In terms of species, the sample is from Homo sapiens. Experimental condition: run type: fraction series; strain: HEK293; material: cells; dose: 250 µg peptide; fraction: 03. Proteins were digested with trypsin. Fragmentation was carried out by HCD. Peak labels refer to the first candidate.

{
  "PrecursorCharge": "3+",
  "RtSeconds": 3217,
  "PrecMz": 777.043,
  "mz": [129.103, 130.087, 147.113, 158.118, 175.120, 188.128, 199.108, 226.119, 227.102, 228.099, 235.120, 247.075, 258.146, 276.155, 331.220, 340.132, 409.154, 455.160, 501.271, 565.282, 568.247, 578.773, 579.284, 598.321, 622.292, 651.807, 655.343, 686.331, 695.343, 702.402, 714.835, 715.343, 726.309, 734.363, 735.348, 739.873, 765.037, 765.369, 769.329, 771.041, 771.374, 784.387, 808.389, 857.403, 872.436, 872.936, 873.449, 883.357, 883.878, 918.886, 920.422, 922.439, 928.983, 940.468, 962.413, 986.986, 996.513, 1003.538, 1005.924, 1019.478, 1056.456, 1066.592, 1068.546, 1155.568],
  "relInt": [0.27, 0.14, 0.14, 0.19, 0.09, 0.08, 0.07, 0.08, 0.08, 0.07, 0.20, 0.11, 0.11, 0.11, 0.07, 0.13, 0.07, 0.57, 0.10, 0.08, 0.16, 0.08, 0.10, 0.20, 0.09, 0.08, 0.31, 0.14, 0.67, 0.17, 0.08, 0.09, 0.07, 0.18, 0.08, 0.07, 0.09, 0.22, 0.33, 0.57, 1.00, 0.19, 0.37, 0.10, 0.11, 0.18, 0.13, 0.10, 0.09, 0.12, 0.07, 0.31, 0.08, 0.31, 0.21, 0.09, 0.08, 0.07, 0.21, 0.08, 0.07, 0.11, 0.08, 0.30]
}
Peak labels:
129.103: y1-18
130.087: y1-17
147.113: y1
199.108: a2
226.119: int(PQ)
227.102: b2
235.120: int(PH)
247.075: int(MD)
258.146: y2-18
276.155: y2
340.132: b3-18
455.160: b4-18
501.271: y4
568.247: b5-18
578.773: b10-18(2+)
598.321: y5
622.292: b11-18(2+)
655.343: y6
686.331: b12-18(2+)
695.343: y13(2+)
714.835: b13-18(2+)
715.343: b13-18(2+) iso1
771.041: p-18(3+)
771.374: p-17(3+)
784.387: y7
808.389: y15(2+)
857.403: b16-18(2+)
872.436: y16(2+)
872.936: y16(2+) iso1
922.439: b8-18
928.983: y17(2+)
940.468: y9
1019.478: b9-18
1068.546: y10
1155.568: y11
Likeliest peptide: EPMDLKPEPHSQGVEGPPQEK
Posterior probability: 99%
Molecular formula: C100H157N27O35S
Calculated monoisotopic mass: 2328.1056 Da
Matched intensity: 69%
Backbone bonds with an ion: 14 of 20
Source protein: E3 ubiquitin-protein ligase RNF25 (RNF25, Q96BH1)
Precursor neutral mass: 2328.107 Da
Stretches of unproven order: E1-P2, M3-D4, P7-E8, P9-H10, G13-V14, P18-Q19